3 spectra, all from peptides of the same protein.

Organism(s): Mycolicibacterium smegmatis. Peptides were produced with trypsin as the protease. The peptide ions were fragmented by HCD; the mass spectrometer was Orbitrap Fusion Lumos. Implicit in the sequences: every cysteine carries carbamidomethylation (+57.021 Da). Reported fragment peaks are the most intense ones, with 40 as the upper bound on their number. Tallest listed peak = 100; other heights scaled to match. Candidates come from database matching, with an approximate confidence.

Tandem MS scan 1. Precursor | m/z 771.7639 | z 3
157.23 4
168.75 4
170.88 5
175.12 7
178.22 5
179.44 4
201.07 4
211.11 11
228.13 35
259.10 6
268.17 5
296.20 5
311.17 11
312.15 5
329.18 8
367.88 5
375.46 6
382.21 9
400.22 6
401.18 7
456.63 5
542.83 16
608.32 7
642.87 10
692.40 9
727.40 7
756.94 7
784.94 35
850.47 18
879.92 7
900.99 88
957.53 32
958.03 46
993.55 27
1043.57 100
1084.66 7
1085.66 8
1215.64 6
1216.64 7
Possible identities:
1. VQTAITMGQVAEPYIPLRAVR (0.99)
What each peak is:
1043.57	y19^2
900.99	y16^2
958.03	y17^2 M+1
228.13	b2
784.94	y14^2
957.53	y17^2
850.47	y15^2
542.83	y9^2
211.11	b2-17
311.17	b3-18
642.87	y11^2
692.40	y12^2
382.21	b4-18
329.18	b3
1085.66	y9 M+1
175.12	y1
1084.66	y9
400.22	b4
312.15	b3-17

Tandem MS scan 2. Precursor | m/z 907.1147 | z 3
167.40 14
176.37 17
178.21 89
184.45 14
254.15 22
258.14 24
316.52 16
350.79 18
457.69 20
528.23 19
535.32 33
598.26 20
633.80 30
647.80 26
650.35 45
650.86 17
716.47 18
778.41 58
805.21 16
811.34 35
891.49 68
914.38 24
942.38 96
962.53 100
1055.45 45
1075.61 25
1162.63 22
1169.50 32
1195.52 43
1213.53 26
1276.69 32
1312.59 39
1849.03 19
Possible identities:
1. TRSDYMGMLGTVMNSLALQDFLQK (0.99)
What each peak is:
962.53	y8
942.38	b8
891.49	y7
778.41	y6
1055.45	b9
650.35	y5
1195.52	b11-18
1312.59	b12
811.34	b7
535.32	y4
1276.69	y11
1213.53	b11
647.80	b12-18^2
1075.61	y9
914.38	a8
258.14	y2-17
1162.63	y10
598.26	b11-18^2
528.23	b9^2

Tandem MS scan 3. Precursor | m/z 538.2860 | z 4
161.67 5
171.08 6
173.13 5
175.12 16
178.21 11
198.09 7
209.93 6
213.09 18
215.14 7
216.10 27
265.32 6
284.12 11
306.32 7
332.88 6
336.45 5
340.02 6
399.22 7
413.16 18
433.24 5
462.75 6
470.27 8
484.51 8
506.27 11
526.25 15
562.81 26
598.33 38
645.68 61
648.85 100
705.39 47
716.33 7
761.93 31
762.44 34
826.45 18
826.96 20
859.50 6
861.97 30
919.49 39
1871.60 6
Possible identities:
1. TNPDAELITAISHREVIDR (0.99)
What each peak is:
648.85	y11^2
645.68	y17^3
705.39	y12^2
919.49	y16^2
598.33	y10^2
762.44	y13^2 M+1
761.93	y13^2
861.97	y15^2
216.10	b2
562.81	y9^2
826.96	y14^2 M+1
213.09	internal PD
413.16	internal PDAE
826.45	y14^2
175.12	y1
526.25	internal PDAEL
506.27	y8^2
284.12	internal PDA
484.51	y17^4
215.14	internal IT
399.22	y10^3
198.09	b2-18
462.75	y7^2

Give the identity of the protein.
Uridylate kinase (pyrH, A0QVD9).

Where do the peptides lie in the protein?
TRSDYMGMLGTVMNSLALQDFLQK (81-104), VQTAITMGQVAEPYIPLRAVR (111-131), TNPDAELITAISHREVIDR (184-202).

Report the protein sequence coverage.
They account for 64 of the protein's 248 residues (26%).